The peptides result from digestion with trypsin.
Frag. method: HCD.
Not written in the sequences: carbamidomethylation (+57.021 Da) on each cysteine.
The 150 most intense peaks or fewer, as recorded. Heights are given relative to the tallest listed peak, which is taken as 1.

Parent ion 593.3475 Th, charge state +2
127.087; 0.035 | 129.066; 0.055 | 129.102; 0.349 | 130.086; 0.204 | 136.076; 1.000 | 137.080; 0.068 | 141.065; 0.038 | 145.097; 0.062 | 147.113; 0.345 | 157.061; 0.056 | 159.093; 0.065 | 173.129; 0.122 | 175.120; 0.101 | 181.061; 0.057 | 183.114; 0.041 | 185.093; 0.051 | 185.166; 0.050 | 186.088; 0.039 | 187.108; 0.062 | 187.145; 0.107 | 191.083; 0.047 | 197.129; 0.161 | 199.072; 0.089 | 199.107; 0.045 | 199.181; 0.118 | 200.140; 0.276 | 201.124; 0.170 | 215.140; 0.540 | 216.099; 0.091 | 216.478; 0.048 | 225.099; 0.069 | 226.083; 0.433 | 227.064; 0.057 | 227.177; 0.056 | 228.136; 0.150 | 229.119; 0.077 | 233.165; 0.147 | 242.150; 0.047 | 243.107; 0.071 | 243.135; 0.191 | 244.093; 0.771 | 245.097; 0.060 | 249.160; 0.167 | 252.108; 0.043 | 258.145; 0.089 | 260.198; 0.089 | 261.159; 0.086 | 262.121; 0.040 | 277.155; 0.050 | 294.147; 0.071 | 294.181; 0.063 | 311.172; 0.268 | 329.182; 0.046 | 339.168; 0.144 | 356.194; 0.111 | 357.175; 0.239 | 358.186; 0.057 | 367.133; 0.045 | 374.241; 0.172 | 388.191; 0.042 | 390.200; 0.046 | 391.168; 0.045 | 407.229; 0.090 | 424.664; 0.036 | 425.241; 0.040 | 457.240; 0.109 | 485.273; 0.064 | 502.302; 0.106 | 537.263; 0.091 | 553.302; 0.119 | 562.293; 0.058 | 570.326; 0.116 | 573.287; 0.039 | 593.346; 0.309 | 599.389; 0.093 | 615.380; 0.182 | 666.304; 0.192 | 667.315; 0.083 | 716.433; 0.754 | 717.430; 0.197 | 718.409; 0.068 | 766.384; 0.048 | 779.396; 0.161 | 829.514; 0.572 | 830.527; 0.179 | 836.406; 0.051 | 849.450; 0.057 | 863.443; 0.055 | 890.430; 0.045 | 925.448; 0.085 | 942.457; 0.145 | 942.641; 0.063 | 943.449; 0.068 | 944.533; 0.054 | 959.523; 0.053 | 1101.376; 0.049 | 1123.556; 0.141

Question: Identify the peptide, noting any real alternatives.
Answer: ENIITLQNIK [secure]

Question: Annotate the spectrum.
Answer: 147.113 (y1), 260.198 (y2), 374.241 (y3), 502.302 (y4), 615.380 (y5), 716.433 (y6), 829.514 (y7), 244.093 (b2), 357.175 (b3), 129.102 (y1-H2O), 130.086 (y1-NH3), 485.273 (y4-NH3), 226.083 (b2-H2O), 227.064 (b2-NH3), 339.168 (b3-H2O), 553.302 (b5-H2O), 216.099 (a2), 329.182 (a3), 593.346 (precursor++), 356.194 (int LQN), 457.240 (int TLQN), 245.097 (b2 13C)

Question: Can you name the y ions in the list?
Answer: y1, y2, y3, y4, y5, y6 and y7.

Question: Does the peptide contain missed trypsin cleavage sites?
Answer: Zero missed sites.